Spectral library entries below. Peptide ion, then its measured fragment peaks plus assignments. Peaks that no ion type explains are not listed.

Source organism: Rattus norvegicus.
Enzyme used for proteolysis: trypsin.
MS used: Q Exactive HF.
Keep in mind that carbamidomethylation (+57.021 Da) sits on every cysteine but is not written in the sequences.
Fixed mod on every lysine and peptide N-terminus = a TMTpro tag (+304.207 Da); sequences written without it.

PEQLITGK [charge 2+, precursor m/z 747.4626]
305.214 10 intact tag
451.320 6 y1
508.341 8 y2
531.310 6 b2
609.389 18 y3
631.375 2 a3
659.368 13 b3
722.474 12 y4
738.458 3 precursor-H2O++
744.458 4 a4
772.452 19 b4
835.558 7 y5
857.542 2 a5
885.537 16 b5
963.617 4 y6
986.585 7 b6
1043.607 2 b7
1092.663 2 y7
1493.919 100 precursor
ID confidence: 99%